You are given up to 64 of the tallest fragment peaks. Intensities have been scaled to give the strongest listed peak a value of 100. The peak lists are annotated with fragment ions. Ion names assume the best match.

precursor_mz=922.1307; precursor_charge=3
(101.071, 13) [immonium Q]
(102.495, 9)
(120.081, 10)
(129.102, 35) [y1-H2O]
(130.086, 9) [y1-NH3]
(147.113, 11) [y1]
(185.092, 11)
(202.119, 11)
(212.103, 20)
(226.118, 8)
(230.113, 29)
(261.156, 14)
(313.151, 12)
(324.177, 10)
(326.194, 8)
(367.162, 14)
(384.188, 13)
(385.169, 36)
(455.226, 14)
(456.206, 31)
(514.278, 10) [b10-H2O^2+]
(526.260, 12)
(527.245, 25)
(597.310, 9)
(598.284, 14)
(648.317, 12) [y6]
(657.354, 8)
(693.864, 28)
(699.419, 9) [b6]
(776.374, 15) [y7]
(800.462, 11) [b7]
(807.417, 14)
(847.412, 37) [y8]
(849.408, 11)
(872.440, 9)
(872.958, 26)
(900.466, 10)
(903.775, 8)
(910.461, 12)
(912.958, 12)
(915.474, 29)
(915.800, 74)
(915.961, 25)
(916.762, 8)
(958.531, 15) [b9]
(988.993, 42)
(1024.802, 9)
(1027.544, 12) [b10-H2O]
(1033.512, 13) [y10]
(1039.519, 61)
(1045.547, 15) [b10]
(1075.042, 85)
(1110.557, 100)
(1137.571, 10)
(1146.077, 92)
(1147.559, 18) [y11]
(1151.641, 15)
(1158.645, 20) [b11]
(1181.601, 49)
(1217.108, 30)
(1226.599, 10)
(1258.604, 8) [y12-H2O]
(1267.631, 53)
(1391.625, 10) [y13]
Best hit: RIQTSLTSASLGSADENSVAQADDSLK [fairly high]
Modifications: none; Chemical formula: C112H190N34O47; Theoretical neutral mass: 2763.3523 Da; From protein: Tuberin (TSC2, P49815)

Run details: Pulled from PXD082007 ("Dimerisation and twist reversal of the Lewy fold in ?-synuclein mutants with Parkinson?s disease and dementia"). The biological source of the sample is Homo sapiens. Sarkosyl-insoluble pellets dissolved in hexafluoroisopropanol, dried, reduced/alkylated in urea, digested with Lys-C then trypsin, desalted on C18/Poros R3 stage tips; label-free LC-MS/MS on Q Exactive Plus Orbitrap. Recorded for this sample: material: brain; extract: sarkosyl-insoluble fraction; clinical group: Parkinson's disease; method: label-free LC-MS/MS, Q Exactive Plus. Cleaved with trypsin. Peptide fragmentation: HCD.